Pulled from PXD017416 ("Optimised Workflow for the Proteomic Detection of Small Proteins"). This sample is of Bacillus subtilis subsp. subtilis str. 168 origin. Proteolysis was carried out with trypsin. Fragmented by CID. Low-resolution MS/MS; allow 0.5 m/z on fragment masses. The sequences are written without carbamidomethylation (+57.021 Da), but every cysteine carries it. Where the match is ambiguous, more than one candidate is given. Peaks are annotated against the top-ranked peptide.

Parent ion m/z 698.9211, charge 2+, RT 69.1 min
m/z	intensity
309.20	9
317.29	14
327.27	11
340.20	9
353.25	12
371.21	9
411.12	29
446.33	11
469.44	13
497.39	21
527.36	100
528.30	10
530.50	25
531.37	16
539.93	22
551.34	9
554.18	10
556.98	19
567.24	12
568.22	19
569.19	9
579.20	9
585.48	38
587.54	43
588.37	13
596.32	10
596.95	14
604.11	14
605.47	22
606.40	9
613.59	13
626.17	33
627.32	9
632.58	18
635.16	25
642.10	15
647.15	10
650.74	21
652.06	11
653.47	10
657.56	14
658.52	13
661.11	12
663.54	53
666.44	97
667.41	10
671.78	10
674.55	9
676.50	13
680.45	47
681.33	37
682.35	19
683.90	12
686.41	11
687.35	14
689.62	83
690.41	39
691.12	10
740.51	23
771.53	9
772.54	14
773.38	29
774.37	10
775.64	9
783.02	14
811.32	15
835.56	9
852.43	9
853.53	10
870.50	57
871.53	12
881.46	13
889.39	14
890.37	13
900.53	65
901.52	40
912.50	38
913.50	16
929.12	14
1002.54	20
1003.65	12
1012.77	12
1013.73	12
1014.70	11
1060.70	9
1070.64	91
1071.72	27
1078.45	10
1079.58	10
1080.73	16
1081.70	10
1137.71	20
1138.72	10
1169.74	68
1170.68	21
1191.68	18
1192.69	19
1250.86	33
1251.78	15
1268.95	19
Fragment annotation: 317.29 = y(3) +GIK, 527.36 = y(5) +PI, 740.51 = y(7) +NV, 900.53 = y(8) +C, 1070.64 = y(10) +GL, 1169.74 = y(11) +V, 585.48 = y(11)++, 327.27 = b(3) +KVV, 497.39 = b(5) +GL, 771.53 = b(7) +CN, 870.50 = b(8) +V, 1080.73 = b(10) +PI, 1137.71 = b(11) +G, 1250.86 = b(12) +I, 309.20 = b(3)-H2O, 853.53 = b(8)-NH3, 689.62 = prec-H2O++, 528.30 = y(5) M+1, 871.53 = b(8) M+1, 901.52 = y(8) M+1, 1071.72 = y(10) M+1, 1081.70 = b(10) M+1, 1138.72 = b(11) M+1, 1170.68 = y(11) M+1
Ranking:
* KVVGLCNVPIGIK 0.99
Mods: only the fixed ones
Molecular formula: C63H113N17O16S
Explained intensity: 38%
Bonds covered: 9 of 12
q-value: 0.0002
From protein: Probable 6-phospho-beta-glucosidase (licH, P46320)
Protein positions: 167-179
Order not fixed by the main ion series: K1-V2, G4-L5, P9-I10